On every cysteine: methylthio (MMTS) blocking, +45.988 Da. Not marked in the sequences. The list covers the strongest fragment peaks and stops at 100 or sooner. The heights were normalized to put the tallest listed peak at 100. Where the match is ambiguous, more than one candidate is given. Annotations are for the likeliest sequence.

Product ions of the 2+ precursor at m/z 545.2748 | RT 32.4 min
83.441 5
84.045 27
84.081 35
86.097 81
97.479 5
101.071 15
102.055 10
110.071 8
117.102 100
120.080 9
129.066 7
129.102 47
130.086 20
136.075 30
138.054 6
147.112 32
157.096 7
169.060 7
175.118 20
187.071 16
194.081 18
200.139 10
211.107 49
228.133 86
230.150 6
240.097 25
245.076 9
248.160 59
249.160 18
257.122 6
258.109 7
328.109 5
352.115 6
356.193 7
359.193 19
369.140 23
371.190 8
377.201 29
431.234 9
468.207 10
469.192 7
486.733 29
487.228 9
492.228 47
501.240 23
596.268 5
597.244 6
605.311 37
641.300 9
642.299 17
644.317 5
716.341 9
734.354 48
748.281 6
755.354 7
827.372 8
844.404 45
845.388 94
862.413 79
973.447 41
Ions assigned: {"84.045": "immonium E-H2O", "84.081": "immonium K-NH3", "86.097": "immonium L/I", "101.071": "immonium Q", "102.055": "immonium E", "129.102": "y1-H2O", "130.086": "y1-NH3", "147.112": "y1", "200.139": "a2", "211.107": "b2-NH3", "228.133": "b2", "230.150": "y2-H2O", "240.097": "internal QE-H2O", "245.076": "internal DE", "248.160": "y2", "257.122": "internal QQ", "258.109": "internal QE", "356.193": "b3", "359.193": "y3-H2O", "371.190": "internal QEL", "377.201": "y3", "468.207": "b4-NH3", "486.733": "y8-H2O^2+", "487.228": "y8-NH3^2+", "492.228": "y4", "605.311": "y5", "716.341": "y6-H2O", "734.354": "y6", "844.404": "y7-H2O", "845.388": "y7-NH3", "862.413": "y7", "973.447": "y8-NH3"}
Candidates, best first:
#1 VQQELDETK 0.99
Precursor error: +0.1 ppm
Explained intensity: 72%
Cleavages seen: 7 of 8
Taxon: Saccharomyces cerevisiae
Measured neutral mass: 1088.535 Da
Order taken from the database: V1-Q2

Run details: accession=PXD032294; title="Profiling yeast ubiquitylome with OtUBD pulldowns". The sample analysed here came from Saccharomyces cerevisiae. The sample: material: whole cell lysate, affinity pulldown eluate; medium: YPD; time: mid-exponential phase. Digestion protease: trypsin. These spectra were measured on Q Exactive.